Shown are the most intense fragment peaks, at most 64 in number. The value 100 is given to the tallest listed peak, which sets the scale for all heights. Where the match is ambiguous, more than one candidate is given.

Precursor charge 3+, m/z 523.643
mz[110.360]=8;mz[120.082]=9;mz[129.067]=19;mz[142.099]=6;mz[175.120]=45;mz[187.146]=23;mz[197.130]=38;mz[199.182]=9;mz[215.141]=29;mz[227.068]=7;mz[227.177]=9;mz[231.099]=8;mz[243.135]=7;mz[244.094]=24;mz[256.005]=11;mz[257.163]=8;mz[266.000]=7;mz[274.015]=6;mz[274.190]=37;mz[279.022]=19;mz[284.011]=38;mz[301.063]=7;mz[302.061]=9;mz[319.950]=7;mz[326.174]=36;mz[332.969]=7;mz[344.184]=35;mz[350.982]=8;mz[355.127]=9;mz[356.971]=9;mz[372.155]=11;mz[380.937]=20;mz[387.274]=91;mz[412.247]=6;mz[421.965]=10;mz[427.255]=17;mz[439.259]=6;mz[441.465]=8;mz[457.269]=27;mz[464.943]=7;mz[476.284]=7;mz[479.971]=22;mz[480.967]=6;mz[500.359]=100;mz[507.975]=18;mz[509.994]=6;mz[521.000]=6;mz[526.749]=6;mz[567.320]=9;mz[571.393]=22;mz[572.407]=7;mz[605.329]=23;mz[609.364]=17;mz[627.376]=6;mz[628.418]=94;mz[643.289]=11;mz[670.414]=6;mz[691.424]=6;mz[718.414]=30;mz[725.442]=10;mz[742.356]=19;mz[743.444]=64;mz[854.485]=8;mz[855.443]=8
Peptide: LTELLGAQDGALLVR
Certainty: 99%
Elemental formula: C69H121N19O22; Measured neutral mass: 1567.907 Da
What each peak is: {"int(GA)": 129.067, "y1": 175.120, "a2": 187.146, "b2-H2O": 197.130, "int(LL-CO)": 199.182, "b2": 215.141, "int(LL)": 227.177, "int(TE)": 231.099, "int(EL)": 243.135, "int(QD)": 244.094, "y2-NH3": 257.163, "y2": 274.190, "b3-H2O": 326.174, "b3": 344.184, "int(GAQD)": 372.155, "y3": 387.274, "y8-H2O(2+)": 427.255, "b4-H2O": 439.259, "b4": 457.269, "y4": 500.359, "y5": 571.393, "b6-H2O": 609.364, "b6": 627.376, "y6": 628.418, "y7-H2O": 725.442, "y7": 743.444, "y8-NH3": 854.485}

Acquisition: Source organism: Homo sapiens. Digest: trypsin. Fragmented by HCD.